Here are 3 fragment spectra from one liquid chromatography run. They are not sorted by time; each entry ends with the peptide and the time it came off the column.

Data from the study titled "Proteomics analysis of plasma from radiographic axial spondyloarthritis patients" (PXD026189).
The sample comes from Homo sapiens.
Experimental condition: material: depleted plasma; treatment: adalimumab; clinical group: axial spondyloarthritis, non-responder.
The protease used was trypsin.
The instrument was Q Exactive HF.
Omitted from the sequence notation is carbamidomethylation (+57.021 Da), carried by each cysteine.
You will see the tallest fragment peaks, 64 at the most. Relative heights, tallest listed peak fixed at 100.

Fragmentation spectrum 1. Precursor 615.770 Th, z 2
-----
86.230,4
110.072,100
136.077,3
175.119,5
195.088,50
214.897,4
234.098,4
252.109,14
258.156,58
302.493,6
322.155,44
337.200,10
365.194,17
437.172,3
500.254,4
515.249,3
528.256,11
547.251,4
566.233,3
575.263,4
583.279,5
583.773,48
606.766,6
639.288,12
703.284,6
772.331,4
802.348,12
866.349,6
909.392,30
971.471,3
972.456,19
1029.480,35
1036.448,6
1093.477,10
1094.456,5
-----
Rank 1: HGGLYHEN[Deamidated]M[Oxidation]R (0.99)
Ion assignments: 110.072 (imm H) | 136.077 (imm Y) | 175.119 (y1+) | 195.088 (b2+) | 234.098 (b3-H2O+) | 252.109 (b3+) | 258.156 (y2-CH4SO+) | 322.155 (y2+) | 337.200 (a4+) | 365.194 (b4+) | 528.256 (b5+) | 583.773 (prec-CH4SO++) | 606.766 (prec-H2O++) | 639.288 (y5-CH4SO+) | 703.284 (y5+) | 802.348 (y6-CH4SO+) | 866.349 (y6+) | 909.392 (b8+) | 972.456 (y8-CH4SO+) | 1029.480 (y9-CH4SO+) | 1036.448 (y8+) | 1093.477 (y9+)
Eluted at 8.9 min

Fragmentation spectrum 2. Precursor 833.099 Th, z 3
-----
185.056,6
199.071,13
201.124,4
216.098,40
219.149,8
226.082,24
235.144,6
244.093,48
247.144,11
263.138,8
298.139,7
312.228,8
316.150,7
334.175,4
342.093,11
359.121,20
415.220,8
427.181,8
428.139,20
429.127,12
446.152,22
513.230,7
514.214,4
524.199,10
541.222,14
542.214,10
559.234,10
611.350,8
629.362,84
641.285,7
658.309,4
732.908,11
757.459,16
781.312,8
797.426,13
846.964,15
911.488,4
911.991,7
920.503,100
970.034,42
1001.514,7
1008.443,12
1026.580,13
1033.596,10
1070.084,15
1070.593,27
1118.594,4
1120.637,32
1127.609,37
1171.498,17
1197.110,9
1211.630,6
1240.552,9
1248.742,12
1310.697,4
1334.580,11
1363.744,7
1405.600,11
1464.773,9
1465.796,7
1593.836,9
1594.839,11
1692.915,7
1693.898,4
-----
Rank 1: NEDSLVFVQ[Deamidated]TDKSIYKPGQTVK (0.98)
Ion assignments: 201.124 (int SL) | 216.098 (a2+) | 219.149 (int VF-CO) | 226.082 (b2-H2O+) | 244.093 (b2+) | 247.144 (int VF) | 298.139 (int DSL-H2O) | 316.150 (int DSL) | 342.093 (b3-NH3+) | 359.121 (b3+) | 415.220 (int DSLV) | 428.139 (b4-H2O+) | 429.127 (b4-NH3+) | 446.152 (b4+) | 541.222 (b5-H2O+) | 542.214 (b5-NH3+) | 559.234 (b5+) | 611.350 (y6-H2O+) | 629.362 (y6+) | 641.285 (b6-NH3+) | 658.309 (b6+) | 732.908 (y13++) | 757.459 (y7+) | 797.426 (y14++) | 846.964 (y15++) | 911.488 (y16-H2O++) | 911.991 (y16-NH3++) | 920.503 (y8+) | 970.034 (y17++) | 1026.580 (y18++) | 1033.596 (y9+) | 1070.084 (y19++) | 1070.593 (y19++ M+1) | 1118.594 (y20-H2O++) | 1120.637 (y10+) | 1127.609 (y20++) | 1248.742 (y11+) | 1363.744 (y12+) | 1593.836 (y14+) | 1594.839 (y14+ M+1) | 1692.915 (y15+)
Eluted at 53.2 min

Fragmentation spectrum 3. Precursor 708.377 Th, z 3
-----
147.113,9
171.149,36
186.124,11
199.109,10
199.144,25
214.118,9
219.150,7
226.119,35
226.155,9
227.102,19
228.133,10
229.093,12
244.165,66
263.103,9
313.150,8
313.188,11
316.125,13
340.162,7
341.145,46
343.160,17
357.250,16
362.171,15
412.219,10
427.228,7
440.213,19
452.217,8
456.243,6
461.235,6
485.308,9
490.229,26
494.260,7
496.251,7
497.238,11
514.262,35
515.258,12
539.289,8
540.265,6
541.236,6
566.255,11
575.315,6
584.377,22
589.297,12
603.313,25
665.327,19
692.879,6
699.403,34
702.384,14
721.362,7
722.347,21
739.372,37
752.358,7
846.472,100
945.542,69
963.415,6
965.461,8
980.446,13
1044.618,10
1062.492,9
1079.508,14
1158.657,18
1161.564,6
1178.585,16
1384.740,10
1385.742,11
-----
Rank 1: VVNNSPQPQ[Deamidated]NVVFDVQIPK (0.90)
Ion assignments: 147.113 (y1+) | 171.149 (a2+) | 186.124 (int VN-CO) | 199.109 (int PQ[Deamidated]-CO) | 199.144 (b2+) | 214.118 (int VN) | 226.119 (int PQ) | 226.155 (y2-H2O+) | 227.102 (int PQ[Deamidated]) | 228.133 (int VQ) | 229.093 (int NN) | 244.165 (y2+) | 263.103 (int FD) | 313.150 (int SPQ) | 313.188 (b3+) | 316.125 (int NNS) | 341.145 (int PQ[Deamidated]N) | 343.160 (int Q[Deamidated]NV) | 357.250 (y3+) | 362.171 (int VFD) | 427.228 (b4+) | 440.213 (int PQ[Deamidated]NV) | 452.217 (int PQPQ[Deamidated]) | 456.243 (int DVQI) | 485.308 (y4+) | 490.229 (int FDVQ) | 496.251 (b5-H2O+) | 497.238 (b5-NH3+) | 514.262 (b5+) | 566.255 (int PQPQ[Deamidated]N) | 584.377 (y5+) | 665.327 (int PQPQ[Deamidated]NV) | 692.879 (y12++) | 699.403 (y6+) | 721.362 (b7-H2O+) | 722.347 (b7-NH3+) | 739.372 (b7+) | 846.472 (y7+) | 945.542 (y8+) | 965.461 (b9+) | 1044.618 (y9+) | 1062.492 (b10-NH3+) | 1079.508 (b10+) | 1158.657 (y10+) | 1161.564 (b11-NH3+) | 1178.585 (b11+) | 1384.740 (y12+) | 1385.742 (y12+ M+1)
Eluted at 74.9 min